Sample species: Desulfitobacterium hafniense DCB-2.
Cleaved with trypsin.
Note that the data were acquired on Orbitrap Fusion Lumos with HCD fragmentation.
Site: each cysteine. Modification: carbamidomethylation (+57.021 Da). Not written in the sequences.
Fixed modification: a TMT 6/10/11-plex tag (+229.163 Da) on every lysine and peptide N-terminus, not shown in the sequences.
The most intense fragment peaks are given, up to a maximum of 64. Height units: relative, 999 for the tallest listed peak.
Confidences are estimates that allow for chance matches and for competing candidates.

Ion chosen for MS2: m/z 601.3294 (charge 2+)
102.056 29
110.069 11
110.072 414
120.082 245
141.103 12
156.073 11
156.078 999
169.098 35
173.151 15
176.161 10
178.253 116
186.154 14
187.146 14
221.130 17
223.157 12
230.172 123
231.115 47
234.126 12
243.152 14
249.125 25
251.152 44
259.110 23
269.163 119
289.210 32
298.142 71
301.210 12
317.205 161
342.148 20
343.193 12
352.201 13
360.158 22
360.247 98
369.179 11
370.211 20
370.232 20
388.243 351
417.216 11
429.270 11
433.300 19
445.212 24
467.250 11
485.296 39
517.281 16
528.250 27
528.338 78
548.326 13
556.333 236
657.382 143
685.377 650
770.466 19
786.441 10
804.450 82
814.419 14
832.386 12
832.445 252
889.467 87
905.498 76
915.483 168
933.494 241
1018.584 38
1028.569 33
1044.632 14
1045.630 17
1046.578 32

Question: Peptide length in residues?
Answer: It has 9 residues.

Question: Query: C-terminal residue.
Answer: That is histidine (H).

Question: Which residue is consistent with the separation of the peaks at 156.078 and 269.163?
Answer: The gap comes to 113.085. The residue that fits is leucine or isoleucine (L/I), residue mass 113.084.

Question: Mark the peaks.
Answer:
y1: 156.08
y2: 269.16
y3: 370.21
y4: 517.28
y7: 814.42
b1: 317.21
b2: 388.24
b3: 485.30
b4: 556.33
b5: 685.38
b6: 832.45
b7: 933.49
b8: 1046.58
y2-H2O: 251.15
y3-H2O: 352.20
b2-H2O: 370.23
b7-H2O: 915.48
b8-H2O: 1028.57
a1: 289.21
a2: 360.25
a4: 528.34
a5: 657.38
a6: 804.45
a7: 905.50
a8: 1018.58
internal AP-CO: 141.10
internal AP: 169.10
internal FT-CO: 221.13
internal FT-H2O: 231.12
internal FT: 249.13
internal PAE: 298.14
internal APAE: 369.18
internal PAEF: 445.21
Imm-E: 102.06
Imm-H: 110.07
Imm-F: 120.08
intact tag: 230.17

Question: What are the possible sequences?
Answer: SAPAEFTLH [secure]

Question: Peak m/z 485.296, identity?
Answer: m/z 485.296 is assigned as b3, that is, the first 3 residues (SAP), charge 1+.

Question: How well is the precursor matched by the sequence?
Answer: Theory gives m/z 601.3244; the error is then +8.4 ppm.

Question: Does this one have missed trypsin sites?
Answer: No.